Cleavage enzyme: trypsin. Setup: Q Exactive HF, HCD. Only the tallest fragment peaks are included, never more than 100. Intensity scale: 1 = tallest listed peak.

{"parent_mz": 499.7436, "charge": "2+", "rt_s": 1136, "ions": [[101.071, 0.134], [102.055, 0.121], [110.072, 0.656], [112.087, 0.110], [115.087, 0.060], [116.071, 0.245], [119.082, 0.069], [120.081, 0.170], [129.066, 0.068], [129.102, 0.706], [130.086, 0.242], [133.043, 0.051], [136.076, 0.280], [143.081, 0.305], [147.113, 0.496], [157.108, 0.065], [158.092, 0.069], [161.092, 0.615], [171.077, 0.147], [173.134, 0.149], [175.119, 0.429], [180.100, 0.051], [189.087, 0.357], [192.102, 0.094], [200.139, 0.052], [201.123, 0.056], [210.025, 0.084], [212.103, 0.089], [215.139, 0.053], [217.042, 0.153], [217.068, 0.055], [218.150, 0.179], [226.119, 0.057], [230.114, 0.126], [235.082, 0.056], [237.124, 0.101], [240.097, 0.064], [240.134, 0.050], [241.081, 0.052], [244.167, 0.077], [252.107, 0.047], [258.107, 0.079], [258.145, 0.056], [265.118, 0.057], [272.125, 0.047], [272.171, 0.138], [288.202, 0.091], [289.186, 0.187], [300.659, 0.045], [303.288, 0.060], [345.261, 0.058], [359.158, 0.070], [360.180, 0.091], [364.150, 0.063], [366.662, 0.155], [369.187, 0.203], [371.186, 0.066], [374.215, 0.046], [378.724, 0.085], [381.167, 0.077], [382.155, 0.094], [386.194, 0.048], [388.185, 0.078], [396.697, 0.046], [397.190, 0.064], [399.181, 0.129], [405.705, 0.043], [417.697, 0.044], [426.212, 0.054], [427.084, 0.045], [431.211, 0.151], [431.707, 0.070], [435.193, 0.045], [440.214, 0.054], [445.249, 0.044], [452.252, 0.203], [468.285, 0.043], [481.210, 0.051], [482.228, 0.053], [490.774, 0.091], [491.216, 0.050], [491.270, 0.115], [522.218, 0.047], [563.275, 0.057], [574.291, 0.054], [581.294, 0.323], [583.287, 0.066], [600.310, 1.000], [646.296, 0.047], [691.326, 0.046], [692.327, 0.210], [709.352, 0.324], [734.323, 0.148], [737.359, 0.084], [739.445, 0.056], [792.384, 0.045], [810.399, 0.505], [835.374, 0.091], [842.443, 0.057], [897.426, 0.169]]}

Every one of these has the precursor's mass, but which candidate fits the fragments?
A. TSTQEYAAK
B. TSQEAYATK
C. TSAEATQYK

Option: A; peptide: TSTQEYAAK.

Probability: 0.99
What each peak is:
immonium Q 101.071
immonium E 102.055
y1-H2O 129.102
y1-NH3 130.086
immonium Y 136.076
y1 147.113
a2 161.092
b2-H2O 171.077
b2 189.087
y2-H2O 200.139
y2-NH3 201.123
y2 218.150
b3-H2O 272.125
y3 289.186
int. TQE 359.158
int. EYA 364.150
y7-H2O²⁺ 396.697
y7-NH3²⁺ 397.190
y7²⁺ 405.705
y8-H2O²⁺ 440.214
y4 452.252
int. TQEY 522.218
y5 581.294
y6-NH3 692.327
y6 709.352
y7-H2O 792.384
y7 810.399
y8 897.426